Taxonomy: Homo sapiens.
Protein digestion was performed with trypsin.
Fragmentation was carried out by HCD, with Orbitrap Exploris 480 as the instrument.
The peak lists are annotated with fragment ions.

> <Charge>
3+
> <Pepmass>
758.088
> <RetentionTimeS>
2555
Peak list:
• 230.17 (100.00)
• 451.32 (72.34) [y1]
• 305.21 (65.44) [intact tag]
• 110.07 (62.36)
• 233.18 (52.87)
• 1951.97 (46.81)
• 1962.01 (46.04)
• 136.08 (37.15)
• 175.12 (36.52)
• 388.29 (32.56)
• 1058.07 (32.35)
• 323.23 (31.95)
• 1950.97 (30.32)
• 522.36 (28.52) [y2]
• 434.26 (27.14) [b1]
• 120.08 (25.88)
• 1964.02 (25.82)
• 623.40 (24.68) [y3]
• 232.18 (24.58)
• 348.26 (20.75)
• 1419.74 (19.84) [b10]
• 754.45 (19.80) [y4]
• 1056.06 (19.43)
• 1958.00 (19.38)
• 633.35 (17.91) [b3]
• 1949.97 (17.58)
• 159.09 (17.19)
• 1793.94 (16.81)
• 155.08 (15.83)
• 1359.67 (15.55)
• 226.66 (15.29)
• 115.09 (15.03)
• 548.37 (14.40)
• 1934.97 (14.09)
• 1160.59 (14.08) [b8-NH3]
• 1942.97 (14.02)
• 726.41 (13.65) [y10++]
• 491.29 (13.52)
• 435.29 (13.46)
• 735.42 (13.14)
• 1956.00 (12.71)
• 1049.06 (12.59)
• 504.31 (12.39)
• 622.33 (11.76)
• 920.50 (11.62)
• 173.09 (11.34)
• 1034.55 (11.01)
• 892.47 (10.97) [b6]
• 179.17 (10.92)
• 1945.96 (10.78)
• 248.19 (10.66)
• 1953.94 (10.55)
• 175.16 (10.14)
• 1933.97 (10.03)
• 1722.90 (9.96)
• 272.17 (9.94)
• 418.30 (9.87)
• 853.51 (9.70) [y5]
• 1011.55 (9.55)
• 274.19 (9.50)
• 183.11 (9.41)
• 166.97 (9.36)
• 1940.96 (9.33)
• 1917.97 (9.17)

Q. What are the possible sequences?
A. (+304.21)-EAQSTARELEVMTAK(+304.21), 99%

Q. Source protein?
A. Nuclear mitotic apparatus protein 1 (NUMA1, Q14980), residues 1497 to 1511.

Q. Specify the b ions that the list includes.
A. b1, b3, b6 and b10.